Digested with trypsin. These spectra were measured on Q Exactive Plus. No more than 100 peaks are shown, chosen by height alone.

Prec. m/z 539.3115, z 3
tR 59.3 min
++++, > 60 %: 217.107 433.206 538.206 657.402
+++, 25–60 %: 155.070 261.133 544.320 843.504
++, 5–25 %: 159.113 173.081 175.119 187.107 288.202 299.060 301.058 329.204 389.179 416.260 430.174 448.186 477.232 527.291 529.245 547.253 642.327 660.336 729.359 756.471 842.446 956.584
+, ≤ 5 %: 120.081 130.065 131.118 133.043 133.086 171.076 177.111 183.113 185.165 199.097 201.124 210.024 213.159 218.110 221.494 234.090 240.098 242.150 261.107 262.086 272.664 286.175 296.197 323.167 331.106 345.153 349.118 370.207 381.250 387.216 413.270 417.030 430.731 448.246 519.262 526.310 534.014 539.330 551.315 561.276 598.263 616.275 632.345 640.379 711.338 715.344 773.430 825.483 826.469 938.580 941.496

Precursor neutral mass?
In daltons, 1614.913, from (m/z − 1.00728) × 3.

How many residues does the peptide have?
It contains 14 residues.

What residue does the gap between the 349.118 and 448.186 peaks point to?
The gap comes to 99.068. The residue that fits is valine (V), residue mass 99.068.

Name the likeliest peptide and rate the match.
C[Carbamidomethyl]TSVVLLSVLQQLR (prob. 99%)

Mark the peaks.
- y5+, 657.402
- y7+, 843.504
- y4+, 544.320
- y6+, 756.471
- b5+, 547.253
- b6+, 660.336
- y3+, 416.260
- y1+, 175.119
- b6-H2O+, 642.327
- b4+, 448.186
- b4-H2O+, 430.174
- b8-H2O+, 842.446
- y8+, 956.584
- SV-CO internal, 159.113
- b5-H2O+, 529.245
- y4-NH3+, 527.291
- y2+, 288.202
- SV internal, 187.107
- y5++, 329.204
- y4-H2O+, 526.310
- b3-H2O+, 331.106
- VL-CO internal, 185.165
- SVV internal, 286.175
- b2+, 262.086
- LS-H2O internal, 183.113
- a5+, 519.262
- y5-NH3+, 640.379
- b3+, 349.118
- LQ internal, 242.150
- LS internal, 201.124
- y8-H2O+, 938.580
- y7-NH3+, 826.469
- y4++, 272.664
- a6+, 632.345
- LQQ internal, 370.207
- a2+, 234.090
- VL internal, 213.159
- a1+, 133.043
- b7+, 773.430

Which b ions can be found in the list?
b2, b3, b4, b5, b6 and b7.

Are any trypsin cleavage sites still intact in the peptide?
No missed sites.

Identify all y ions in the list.
y1, y2, y3, y4, y5, y6, y7 and y8.

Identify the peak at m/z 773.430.
Peak at m/z 773.430, assigned b7+: the first 7 residues (CTSVVLL), charge 1+.